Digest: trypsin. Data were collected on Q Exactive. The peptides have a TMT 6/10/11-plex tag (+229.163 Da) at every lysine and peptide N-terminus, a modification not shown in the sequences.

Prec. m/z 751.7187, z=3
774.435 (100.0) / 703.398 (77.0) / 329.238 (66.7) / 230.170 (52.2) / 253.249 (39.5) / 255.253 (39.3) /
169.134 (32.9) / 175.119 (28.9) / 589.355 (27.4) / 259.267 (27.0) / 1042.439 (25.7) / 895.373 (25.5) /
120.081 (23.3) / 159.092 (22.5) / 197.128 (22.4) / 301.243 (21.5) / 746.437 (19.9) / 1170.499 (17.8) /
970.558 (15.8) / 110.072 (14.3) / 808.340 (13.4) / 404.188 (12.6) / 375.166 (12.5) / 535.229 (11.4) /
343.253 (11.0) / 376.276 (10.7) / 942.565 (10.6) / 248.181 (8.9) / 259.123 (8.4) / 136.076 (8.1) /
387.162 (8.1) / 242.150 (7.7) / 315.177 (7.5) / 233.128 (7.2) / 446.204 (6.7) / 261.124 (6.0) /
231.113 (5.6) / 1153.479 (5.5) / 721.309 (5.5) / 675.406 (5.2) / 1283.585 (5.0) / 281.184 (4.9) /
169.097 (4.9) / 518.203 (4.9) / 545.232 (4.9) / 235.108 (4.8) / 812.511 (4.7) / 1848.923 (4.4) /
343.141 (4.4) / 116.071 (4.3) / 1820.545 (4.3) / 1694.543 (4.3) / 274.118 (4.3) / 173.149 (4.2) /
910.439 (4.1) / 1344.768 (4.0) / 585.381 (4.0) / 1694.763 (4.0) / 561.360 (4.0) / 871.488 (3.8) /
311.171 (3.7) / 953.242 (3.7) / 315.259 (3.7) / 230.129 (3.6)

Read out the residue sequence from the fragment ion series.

The precursor m/z of 751.7187 at charge 3+ translates to a neutral mass of 2252.134 Da.

The y ladder begins at 19.018 (water plus a proton) and is read from the C-terminus:
y1 175.119: +156.101 = R
y(n) 404.188: +229.069 = possibly D + N (order not shown)
y(n) 535.229: +131.041 = M
y(n) 721.309: +186.080 = W
y(n) 808.340: +87.031 = S
y(n) 895.373: +87.033 = S
y(n) 1042.439: +147.066 = F
y(n) 1170.499: +128.060 = Q
y(n) 1283.585: +113.086 = L/I
From the last y ion to the intact peptide (MH+): 969.56 = an unresolved gap

b ions in order from the N-terminus, measured from a proton (1.007):
b1 329.238: +328.231 = V with the terminal +229.16
b3 589.355: +260.117 = possibly L/I + M(+15.99), or P + Y (order not shown)
b4 703.398: +114.043 = N
b5 774.435: +71.037 = A
b6 871.488: +97.053 = P
b7 970.558: +99.070 = V

From these steps alone: V[260.117]NAPVLQFSSWM[229.069]R. Each L may be isoleucine.

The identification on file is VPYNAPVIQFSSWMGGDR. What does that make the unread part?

Gap 260.117 -> PY (260.116)
Gap 229.069 -> GGD (229.070)
Peptide mass: 2252.125 Da (calculated).

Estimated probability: 99%
Annotation:
  175.119 y1
  404.188 y4
  535.229 y5
  721.309 y6
  808.340 y7
  895.373 y8
  1042.439 y9
  1170.499 y10
  1283.585 y11
  329.238 b1
  589.355 b3
  703.398 b4
  774.435 b5
  871.488 b6
  970.558 b7
  387.162 y4-17
  518.203 y5-17
  1153.479 y10-17
  301.243 a1
  561.360 a3
  675.406 a4
  746.437 a5
  942.565 a7
  169.097 int(AP)
  169.134 int(PV-28)
  197.128 int(PV)
  233.128 int(PY-28)
  235.108 int(FS)
  242.150 int(IQ)
  261.124 int(PY)
  274.118 int(SW)
  375.166 int(PYN)
  446.204 int(PYNA)
  120.081 imm F
  136.076 imm Y
  159.092 imm W
  230.170 cleaved tag